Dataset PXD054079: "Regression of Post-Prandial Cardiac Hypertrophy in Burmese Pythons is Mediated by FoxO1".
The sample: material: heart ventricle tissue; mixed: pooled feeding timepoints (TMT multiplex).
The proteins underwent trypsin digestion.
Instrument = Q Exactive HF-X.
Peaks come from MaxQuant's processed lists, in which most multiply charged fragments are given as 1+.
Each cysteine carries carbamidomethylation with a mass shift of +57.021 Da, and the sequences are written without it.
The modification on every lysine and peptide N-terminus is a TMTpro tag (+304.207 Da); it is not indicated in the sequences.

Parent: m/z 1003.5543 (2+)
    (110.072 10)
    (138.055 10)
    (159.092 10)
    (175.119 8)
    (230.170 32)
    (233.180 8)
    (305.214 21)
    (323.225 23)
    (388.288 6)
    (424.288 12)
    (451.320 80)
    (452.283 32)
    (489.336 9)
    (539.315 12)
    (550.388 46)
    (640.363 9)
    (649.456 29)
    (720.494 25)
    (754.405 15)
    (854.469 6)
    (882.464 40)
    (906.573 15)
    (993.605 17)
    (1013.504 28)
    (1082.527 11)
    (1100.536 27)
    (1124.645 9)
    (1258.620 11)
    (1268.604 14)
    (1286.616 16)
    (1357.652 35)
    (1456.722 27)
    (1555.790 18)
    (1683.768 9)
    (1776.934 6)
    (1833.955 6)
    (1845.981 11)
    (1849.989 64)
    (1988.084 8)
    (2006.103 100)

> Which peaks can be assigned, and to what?
451.320	y1 +K
550.388	y2 +V
649.456	y3 +V
720.494	y4 +A
906.573	y5 +W
993.605	y6 +S
1124.645	y7 +M
452.283	b1 +F
539.315	b2 +S
640.363	b3 +T
754.405	b4 +N
882.464	b5 +Q
1013.504	b6 +M
1100.536	b7 +S
1286.616	b8 +W
1357.652	b9 +A
1456.722	b10 +V
1555.790	b11 +V
1082.527	b7-H2O
1268.604	b8-H2O
424.288	a1
854.469	a5
1258.620	a8
2006.103	p
159.092	immonium W
305.214	tag ion

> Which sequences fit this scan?
FSTNQMSWAVVK (high, 99%)

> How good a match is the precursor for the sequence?
Theory gives m/z 1003.5549; the error is then -0.6 ppm.

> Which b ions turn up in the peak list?
b1, b2, b3, b4, b5, b6, b7, b8, b9, b10 and b11.

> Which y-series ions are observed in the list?
y1, y2, y3, y4, y5, y6 and y7.

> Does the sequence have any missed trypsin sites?
None were missed.